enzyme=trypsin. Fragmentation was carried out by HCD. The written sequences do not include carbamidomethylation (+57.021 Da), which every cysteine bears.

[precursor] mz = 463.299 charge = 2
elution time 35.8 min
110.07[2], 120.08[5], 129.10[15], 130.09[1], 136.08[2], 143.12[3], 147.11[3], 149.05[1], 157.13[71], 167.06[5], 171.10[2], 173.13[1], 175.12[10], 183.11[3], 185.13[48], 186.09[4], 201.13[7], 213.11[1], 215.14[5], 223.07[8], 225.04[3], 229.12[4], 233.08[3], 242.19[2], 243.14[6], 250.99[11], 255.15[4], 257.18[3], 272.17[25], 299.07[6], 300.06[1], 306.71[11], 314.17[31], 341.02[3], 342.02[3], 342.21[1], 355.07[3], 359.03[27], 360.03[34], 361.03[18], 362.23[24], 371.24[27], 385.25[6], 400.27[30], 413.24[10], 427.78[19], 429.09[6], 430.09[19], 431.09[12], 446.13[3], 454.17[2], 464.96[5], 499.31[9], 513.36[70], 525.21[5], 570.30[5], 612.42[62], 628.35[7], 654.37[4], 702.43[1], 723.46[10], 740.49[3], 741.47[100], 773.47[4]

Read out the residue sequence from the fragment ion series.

Since the precursor at m/z 463.299 has charge 2+, its neutral mass is 924.583 Da.

y series, C-terminal end first, starting from the mass of water plus a proton (19.018):
y1 175.12: +156.10 = R
y2 272.17: +97.05 = P
y3 400.27: +128.10 = K
y4 513.36: +113.09 = L/I
y5 612.42: +99.06 = V
y6 741.47: +129.05 = maybe E
Subtracting the last y ion from MH+: 184.12 = a gap that may be A + L/I (this step gives no order)

b ladder, read from the N-terminal end, beginning with a proton (1.007):
b2 185.13: +184.12 = a gap that may be A + L/I (this step gives no order)
b3 314.17: +129.04 = maybe E
b4 413.24: +99.07 = V

Partial sequence: <gap 184.12><gap 129.04>VLKPR. Mass does not tell L from I, so L stands for either.

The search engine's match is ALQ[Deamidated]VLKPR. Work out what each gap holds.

Gap 184.12 -> AL (184.121)
Gap 129.04 -> Q[Deamidated] (129.043)
Total: 924.576 Da calculated, 924.583 Da from the precursor.

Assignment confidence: secure
What each peak is:
157.13  a2
175.12  y1
185.13  b2
201.13  internal-Q[Deamidated]V-CO
215.14  internal-LQ[Deamidated]-CO
229.12  internal-Q[Deamidated]V
242.19  internal-LK
243.14  internal-LQ[Deamidated]
255.15  y2-NH3
257.18  y4++
272.17  y2
306.71  y5++
314.17  b3
342.21  internal-LQ[Deamidated]V
371.24  y6++
400.27  y3
413.24  b4
427.78  y7++
513.36  y4
612.42  y5
741.47  y6